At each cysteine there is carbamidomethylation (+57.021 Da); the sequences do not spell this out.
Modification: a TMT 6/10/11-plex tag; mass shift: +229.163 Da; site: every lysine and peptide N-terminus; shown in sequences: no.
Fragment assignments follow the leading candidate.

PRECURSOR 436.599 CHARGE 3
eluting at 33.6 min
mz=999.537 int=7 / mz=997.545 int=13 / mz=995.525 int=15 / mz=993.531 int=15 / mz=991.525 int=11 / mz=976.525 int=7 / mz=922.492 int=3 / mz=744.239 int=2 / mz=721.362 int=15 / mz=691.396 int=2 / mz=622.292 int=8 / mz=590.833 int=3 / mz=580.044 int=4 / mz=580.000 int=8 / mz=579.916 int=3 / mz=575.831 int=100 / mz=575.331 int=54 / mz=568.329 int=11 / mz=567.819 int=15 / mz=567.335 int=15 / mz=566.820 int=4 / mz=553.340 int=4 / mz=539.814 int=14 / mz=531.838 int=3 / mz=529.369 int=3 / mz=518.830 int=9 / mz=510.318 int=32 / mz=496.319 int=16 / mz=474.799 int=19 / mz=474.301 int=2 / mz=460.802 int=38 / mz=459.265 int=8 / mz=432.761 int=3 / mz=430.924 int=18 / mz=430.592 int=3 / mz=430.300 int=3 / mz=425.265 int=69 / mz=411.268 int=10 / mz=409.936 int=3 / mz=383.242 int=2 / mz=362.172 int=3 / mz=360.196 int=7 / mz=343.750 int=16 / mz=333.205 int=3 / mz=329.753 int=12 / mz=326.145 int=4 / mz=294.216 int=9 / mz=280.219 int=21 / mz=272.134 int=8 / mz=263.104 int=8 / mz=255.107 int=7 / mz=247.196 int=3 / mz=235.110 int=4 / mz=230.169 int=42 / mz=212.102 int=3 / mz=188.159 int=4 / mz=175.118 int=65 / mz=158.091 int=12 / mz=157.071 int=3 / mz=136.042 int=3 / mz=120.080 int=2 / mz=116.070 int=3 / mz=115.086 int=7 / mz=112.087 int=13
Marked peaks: Imm-R-NH3 (112.087), y1-NH3 (158.091), y1 (175.118), cleaved tag (230.169), y2-NH3 (272.134), b1²⁺ (294.216), b2²⁺ (343.750), y3 (360.196), internal VM(+31.99)V (362.172), b3²⁺ (425.265), p-H2O³⁺ (430.592), p-NH3³⁺ (430.924), y4 (459.265), b4²⁺ (474.799), b5²⁺ (510.318), b6²⁺ (567.335), y5 (622.292), y6 (721.362)
Candidate sequences:
1) KVM(+31.99)VANR [strong]
Modified residues: dioxidation on M3
Formula: C50[13C]8H104N14[15N]2O15S
Calculated mass: 1306.7797 Da
Explained intensity: 43%
Cleavages seen: 6 of 6
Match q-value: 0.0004
Neutral mass: 1306.775 Da
Order not shown by the fragments: none

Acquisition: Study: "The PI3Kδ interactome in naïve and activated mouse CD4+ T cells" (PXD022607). Organism(s): Mus musculus. Experimental condition: material: CD4+ T cell blasts; extract: streptavidin affinity purification; mixed: p110δ-AviTag vs control pull-down, unstimulated vs TCR-stimulated. The protease here was trypsin. Instrument: Q Exactive Plus (fragmentation by HCD).